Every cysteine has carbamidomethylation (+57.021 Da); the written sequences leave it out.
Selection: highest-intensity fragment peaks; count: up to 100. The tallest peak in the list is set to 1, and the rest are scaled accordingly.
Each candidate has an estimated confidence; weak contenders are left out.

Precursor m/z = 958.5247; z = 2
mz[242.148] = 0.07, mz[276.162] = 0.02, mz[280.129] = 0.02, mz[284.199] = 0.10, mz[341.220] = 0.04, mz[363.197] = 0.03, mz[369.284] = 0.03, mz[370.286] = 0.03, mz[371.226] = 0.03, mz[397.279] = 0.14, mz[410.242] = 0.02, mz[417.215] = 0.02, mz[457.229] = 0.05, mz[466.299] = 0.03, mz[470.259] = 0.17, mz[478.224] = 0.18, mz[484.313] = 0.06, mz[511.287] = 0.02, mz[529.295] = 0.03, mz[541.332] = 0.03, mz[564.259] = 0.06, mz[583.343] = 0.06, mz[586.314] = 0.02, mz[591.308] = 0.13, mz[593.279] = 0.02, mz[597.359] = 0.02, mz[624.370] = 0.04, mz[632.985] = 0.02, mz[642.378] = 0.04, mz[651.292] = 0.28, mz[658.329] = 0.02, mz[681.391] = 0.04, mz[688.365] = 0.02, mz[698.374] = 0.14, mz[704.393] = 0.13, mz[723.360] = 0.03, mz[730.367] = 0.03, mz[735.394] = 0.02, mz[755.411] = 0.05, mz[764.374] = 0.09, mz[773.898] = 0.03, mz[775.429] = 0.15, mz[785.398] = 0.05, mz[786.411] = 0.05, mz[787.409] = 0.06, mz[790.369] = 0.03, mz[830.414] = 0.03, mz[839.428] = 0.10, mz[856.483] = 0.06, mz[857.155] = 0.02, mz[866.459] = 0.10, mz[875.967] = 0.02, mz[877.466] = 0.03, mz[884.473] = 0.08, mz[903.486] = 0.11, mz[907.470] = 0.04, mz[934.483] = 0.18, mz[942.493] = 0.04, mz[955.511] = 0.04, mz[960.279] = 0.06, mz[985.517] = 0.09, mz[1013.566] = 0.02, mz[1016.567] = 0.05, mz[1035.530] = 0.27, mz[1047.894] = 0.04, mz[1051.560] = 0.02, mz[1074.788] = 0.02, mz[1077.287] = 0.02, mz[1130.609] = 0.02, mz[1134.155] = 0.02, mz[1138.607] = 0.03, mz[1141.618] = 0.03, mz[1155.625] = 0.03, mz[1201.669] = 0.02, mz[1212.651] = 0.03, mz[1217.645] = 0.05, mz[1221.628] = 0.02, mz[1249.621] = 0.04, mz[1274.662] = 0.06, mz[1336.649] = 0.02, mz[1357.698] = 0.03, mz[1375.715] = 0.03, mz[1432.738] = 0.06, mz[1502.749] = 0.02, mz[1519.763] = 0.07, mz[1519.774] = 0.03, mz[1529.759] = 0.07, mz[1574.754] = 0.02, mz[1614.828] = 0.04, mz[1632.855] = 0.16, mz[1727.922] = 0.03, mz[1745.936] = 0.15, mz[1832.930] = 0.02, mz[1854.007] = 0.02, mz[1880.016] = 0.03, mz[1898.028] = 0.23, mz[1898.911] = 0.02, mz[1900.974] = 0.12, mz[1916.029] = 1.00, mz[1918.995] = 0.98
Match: AVLISGTGSNLQALIDSTR 0.99
Calculated monoisotopic mass: 1915.0375 Da; Precursor mass error: -1.4 ppm; Share of listed intensity explained: 41%; Bond coverage: 16 of 18; Precursor neutral mass: 1915.035 Da; Specificity: one end was not made by the enzyme; Order not fixed by the main ion series: A1-V2, T18-R19
Fragment annotation:
| m/z | ion |
|---|---|
| 276.162 | y2 +TR |
| 363.197 | y3 +S |
| 478.224 | y4 +D |
| 591.308 | y5 +I |
| 704.393 | y6 +L |
| 775.429 | y7 +A |
| 903.486 | y8 +Q |
| 1016.567 | y9 +L |
| 1130.609 | y10 +N |
| 1217.645 | y11 +S |
| 1274.662 | y12 +G |
| 1375.715 | y13 +T |
| 688.365 | y13++ |
| 1432.738 | y14 +G |
| 1519.774 | y15 +S |
| 1632.855 | y16 +I |
| 1745.936 | y17 +L |
| 284.199 | b3 +AVL |
| 397.279 | b4 +I |
| 484.313 | b5 +S |
| 541.332 | b6 +G |
| 642.378 | b7 +T |
| 1013.566 | b11 |
| 1141.618 | b12 +Q |
| 1212.651 | b13 +A |
| 1357.698 | y13-H2O |
| 1502.749 | y15-NH3 |
| 1614.828 | y16-H2O |
| 1727.922 | y17-H2O |
| 466.299 | b5-H2O |
| 624.370 | b7-H2O |
| 681.391 | b8-H2O |
| 369.284 | a4 |
| 1916.029 | prec |
| 371.226 | internal LISG |

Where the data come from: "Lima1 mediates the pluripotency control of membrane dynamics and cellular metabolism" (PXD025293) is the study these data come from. Sample organism: Mus musculus. The proteins were cleaved with trypsin. The experiment used timsTOF Pro as its mass spectrometer. Charge deconvolution was applied to those fragments whose charge was readable.